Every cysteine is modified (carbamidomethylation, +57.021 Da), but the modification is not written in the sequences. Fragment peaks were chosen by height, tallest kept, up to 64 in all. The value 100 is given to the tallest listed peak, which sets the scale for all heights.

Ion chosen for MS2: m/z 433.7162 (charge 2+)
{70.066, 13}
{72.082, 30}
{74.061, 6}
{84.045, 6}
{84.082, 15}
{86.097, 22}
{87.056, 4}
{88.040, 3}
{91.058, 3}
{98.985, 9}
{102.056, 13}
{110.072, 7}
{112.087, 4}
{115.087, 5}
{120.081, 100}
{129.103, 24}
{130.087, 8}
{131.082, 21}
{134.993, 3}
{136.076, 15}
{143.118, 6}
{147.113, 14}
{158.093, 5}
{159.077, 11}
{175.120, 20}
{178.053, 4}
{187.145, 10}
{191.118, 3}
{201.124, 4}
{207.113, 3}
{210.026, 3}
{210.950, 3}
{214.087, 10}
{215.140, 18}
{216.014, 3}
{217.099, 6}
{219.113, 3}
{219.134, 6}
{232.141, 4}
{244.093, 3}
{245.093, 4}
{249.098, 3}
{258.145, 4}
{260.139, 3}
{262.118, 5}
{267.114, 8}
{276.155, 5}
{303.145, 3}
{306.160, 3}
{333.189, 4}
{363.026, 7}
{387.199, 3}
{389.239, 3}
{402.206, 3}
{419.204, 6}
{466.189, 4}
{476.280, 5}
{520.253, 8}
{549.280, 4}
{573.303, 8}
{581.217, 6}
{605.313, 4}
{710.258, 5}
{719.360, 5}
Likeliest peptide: FNESLEK [firm]
Modified residues: none
Molecular formula: C38H59N9O14
Calculated monoisotopic mass: 865.4181 Da
Intensity explained: 43%
Bond coverage: 6 of 6
Species: Ectocarpus siliculosus
Precursor neutral mass: 865.418 Da
Ions assigned: imm E-18 at 84.045 | imm K-17 at 84.082 | imm L/I at 86.097 | imm N at 87.056 | imm E at 102.056 | imm F at 120.081 | y1-18 at 129.103 | y1-17 at 130.087 | y1 at 147.113 | b2-17 at 245.093 | y2-18 at 258.145 | b2 at 262.118 | y2 at 276.155 | y3 at 389.239 | y4 at 476.280 | y5 at 605.313 | y6 at 719.360

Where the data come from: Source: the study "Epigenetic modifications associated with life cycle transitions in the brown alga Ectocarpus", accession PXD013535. The sample was sourced from Ectocarpus siliculosus. Sample details: strain: Ec32; material: histones from isolated nuclei; extract: acid-extracted histones, SDS-PAGE gel band, protease digest. The protease used was trypsin. MS/MS on Q Exactive HF-X, fragmentation by HCD.